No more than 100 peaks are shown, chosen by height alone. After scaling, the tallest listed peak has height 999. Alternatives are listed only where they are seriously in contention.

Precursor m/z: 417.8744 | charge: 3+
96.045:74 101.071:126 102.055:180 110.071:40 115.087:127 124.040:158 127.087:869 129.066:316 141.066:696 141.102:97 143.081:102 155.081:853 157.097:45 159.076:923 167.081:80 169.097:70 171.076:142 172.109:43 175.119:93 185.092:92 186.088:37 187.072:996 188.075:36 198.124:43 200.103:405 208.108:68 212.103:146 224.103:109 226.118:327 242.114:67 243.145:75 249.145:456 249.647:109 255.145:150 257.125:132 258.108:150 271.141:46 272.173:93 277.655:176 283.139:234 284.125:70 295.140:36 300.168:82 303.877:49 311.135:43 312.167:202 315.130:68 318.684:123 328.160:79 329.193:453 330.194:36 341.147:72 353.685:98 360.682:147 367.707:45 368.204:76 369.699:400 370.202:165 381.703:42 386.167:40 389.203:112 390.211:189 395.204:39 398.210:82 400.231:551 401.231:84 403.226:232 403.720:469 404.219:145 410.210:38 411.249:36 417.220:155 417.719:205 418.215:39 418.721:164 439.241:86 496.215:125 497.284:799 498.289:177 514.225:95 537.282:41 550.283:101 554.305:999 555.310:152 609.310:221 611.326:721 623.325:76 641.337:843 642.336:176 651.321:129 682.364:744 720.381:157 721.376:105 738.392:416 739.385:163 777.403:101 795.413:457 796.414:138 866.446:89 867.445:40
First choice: GEAGAAGPSGPAGPR (confident)
Chemical formula: C51H82N18O19; Precursor mass error: +0.8 ppm; Bond coverage: 13 of 14
Identified fragments: 554.31 -> y6, 187.07 -> b2, 159.08 -> a2, 127.09 -> internal GP-28, 155.08 -> internal GP, 641.34 -> y7, 497.28 -> y5, 400.23 -> y4, 795.41 -> y9, 249.15 -> y5^2, 329.19 -> y3, 738.39 -> y8, 200.10 -> internal AGA, 369.70 -> y8^2, 226.12 -> internal AGP, 129.07 -> internal AG, 283.14 -> internal GPAG, 312.17 -> y3-17, 102.06 -> imm E, 498.29 -> y5 M+1, 277.66 -> y6^2, 642.34 -> y7 M+1, 370.20 -> y8^2 M+1, 720.38 -> y8-18, 555.31 -> y6 M+1, 255.15 -> y2-17, 258.11 -> b3, 796.41 -> y9 M+1, 257.13 -> internal GAAG, 115.09 -> internal AA-28, 101.07 -> internal AG-28, 496.22 -> b7-18, 389.20 -> y9-18^2, 249.65 -> y5^2 M+1, 224.10 -> internal GPS-18, 143.08 -> internal AA, 777.40 -> y9-18, 141.10 -> internal PA-28, 514.23 -> b7, 175.12 -> y1, 272.17 -> y2, 185.09 -> internal PS, 866.45 -> y10, 401.23 -> y4 M+1, 398.21 -> y9^2, 167.08 -> internal PS-18, 623.33 -> y7-18, 169.10 -> internal PA, 315.13 -> b4, 242.11 -> internal GPS, 271.14 -> internal AGAA, 157.10 -> internal PS-28, 537.28 -> y6-17, 867.45 -> y10 M+1, 386.17 -> b5, 330.19 -> y3 M+1, 188.08 -> b2 M+1

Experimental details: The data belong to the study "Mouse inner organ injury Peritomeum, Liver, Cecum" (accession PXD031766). The sample is from Mus musculus. Recorded for this sample: strain: C57BL/6J; genotype: wild type; material: peritoneum; site: distant wound; treatment: surface matrix labeling with NHS-biotin and distant injury; time: 24 hours post injury; extract: streptavidin pulldown of biotin-labeled matrix. Cleavage enzyme: trypsin. Which instrument and fragmentation? Q Exactive HF and HCD.